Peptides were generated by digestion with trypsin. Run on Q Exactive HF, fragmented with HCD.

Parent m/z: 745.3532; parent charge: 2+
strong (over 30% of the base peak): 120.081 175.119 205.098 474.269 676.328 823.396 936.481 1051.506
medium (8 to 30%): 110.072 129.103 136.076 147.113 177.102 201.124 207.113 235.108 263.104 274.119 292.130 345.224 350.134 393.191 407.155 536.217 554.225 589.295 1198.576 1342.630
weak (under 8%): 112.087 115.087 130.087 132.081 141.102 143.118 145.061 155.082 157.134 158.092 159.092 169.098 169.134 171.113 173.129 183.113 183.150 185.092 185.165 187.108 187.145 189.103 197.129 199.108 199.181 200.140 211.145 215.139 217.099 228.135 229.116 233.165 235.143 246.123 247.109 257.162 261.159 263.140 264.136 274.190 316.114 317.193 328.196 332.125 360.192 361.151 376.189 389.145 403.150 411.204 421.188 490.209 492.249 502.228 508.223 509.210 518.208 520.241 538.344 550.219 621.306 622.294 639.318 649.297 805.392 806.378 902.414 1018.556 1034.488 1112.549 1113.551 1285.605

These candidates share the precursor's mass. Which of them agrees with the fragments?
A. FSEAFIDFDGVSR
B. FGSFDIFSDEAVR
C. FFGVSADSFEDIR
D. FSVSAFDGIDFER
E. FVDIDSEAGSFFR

B, sequence FGSFDIFSDEAVR.

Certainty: secure, 99%
Explained peaks: {"R-NH3 immonium": 112.087, "F immonium": 120.081, "int AV-CO": 143.118, "int GS": 145.061, "y1-NH3": 158.092, "int AV": 171.113, "y1": 175.119, "a2": 177.102, "b2": 205.098, "int SF-CO": 207.113, "int SF-H2O": 217.099, "int IF-CO": 233.165, "int SF": 235.108, "y2-NH3": 257.162, "int IF": 261.159, "int FD": 263.104, "a3": 264.136, "b3-H2O": 274.119, "y2": 274.190, "b3": 292.130, "int DEA": 316.114, "y3-NH3": 328.196, "int SFD-H2O": 332.125, "y3": 345.224, "int SFD": 350.134, "int FDI": 376.189, "int SDEA": 403.150, "int GSFD": 407.155, "b4-H2O": 421.188, "y4": 474.269, "b5-H2O": 536.217, "b5": 554.225, "y5": 589.295, "b6-H2O": 649.297, "y6": 676.328, "y7-H2O": 805.392, "y7": 823.396, "y8": 936.481, "y9-NH3": 1034.488, "y9": 1051.506, "y10": 1198.576, "y11": 1285.605, "y12": 1342.630}